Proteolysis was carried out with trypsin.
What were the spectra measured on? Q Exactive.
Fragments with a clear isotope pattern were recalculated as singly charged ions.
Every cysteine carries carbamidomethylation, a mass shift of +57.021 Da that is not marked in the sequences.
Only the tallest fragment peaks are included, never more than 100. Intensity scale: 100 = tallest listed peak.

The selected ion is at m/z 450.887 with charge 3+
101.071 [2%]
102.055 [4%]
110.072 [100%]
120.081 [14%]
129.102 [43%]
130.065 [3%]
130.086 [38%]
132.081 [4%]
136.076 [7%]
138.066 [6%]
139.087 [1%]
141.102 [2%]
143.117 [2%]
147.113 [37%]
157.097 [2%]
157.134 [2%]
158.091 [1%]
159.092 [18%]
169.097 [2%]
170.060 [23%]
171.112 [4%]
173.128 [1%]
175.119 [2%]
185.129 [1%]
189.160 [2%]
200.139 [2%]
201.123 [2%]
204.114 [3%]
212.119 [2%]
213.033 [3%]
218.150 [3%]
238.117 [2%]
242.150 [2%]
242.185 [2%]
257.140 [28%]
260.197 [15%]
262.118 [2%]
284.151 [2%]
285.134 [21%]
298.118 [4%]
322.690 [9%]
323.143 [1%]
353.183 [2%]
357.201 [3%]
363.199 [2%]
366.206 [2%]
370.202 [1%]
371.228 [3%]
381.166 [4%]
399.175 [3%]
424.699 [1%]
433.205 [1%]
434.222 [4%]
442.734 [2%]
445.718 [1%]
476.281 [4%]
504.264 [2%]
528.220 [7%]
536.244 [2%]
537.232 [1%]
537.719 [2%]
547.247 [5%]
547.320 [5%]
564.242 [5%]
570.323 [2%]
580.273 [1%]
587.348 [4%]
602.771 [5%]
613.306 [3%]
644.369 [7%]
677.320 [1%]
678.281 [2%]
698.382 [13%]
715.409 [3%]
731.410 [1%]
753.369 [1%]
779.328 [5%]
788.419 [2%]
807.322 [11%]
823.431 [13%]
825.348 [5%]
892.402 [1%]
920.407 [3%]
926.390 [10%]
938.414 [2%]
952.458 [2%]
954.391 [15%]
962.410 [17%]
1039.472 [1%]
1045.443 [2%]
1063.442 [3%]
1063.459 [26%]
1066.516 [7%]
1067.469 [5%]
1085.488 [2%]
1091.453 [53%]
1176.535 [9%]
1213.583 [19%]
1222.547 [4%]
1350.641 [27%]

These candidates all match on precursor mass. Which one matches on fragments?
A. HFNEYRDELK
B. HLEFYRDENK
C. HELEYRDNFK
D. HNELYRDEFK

(A)

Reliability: firm
Ion assignments: 147.113 = y1, 260.197 = y2, 504.264 = y4, 823.431 = y6, 1066.516 = y8, 1213.583 = y9, 285.134 = b2, 399.175 = b3, 528.220 = b4, 962.410 = b7, 1091.453 = b8, 602.771 = b9++, 129.102 = y1-H2O, 130.086 = y1-NH3, 242.185 = y2-H2O, 371.228 = y3-H2O, 381.166 = b3-H2O, 537.719 = b8-NH3++, 257.140 = a2, 1063.459 = a8, 1350.641 = p, 262.118 = int FN, 564.242 = int EYRD, 102.055 = immonium E, 110.072 = immonium H, 120.081 = immonium F, 136.076 = immonium Y